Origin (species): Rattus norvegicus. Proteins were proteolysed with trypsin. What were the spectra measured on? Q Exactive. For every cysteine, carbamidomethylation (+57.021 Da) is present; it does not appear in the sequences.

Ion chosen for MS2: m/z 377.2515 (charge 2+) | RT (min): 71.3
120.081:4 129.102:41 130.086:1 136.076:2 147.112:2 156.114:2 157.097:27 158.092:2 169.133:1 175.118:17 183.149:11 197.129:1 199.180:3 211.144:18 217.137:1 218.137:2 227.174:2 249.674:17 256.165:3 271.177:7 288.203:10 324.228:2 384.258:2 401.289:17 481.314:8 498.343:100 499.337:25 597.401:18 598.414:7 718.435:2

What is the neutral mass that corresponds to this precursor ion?
752.488 Da. Working: subtract the proton mass 1.00728 from the m/z, then multiply by 2.

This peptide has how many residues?
7 residues in total.

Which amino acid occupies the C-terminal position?
Arginine, symbol R.

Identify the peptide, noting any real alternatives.
1) GVVPLIR (0.99)

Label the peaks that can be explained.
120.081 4 ?
129.102 41 a_2
130.086 1 ?
136.076 2 ?
147.112 2 ?
156.114 2 ?
157.097 27 b_2
158.092 2 y_1-NH3
169.133 1 int(VP-CO)
175.118 17 y_1
183.149 11 int(PL-CO)
197.129 1 int(VP)
199.180 3 int(LI-CO)
211.144 18 int(PL)
217.137 1 ?
218.137 2 ?
227.174 2 int(LI)
249.674 17 y_4++
256.165 3 b_3
271.177 7 y_2-NH3
288.203 10 y_2
324.228 2 int(PLI)
384.258 2 y_3-NH3
401.289 17 y_3
481.314 8 y_4-NH3
498.343 100 y_4
499.337 25 ?
597.401 18 y_5
598.414 7 ?
718.435 2 ?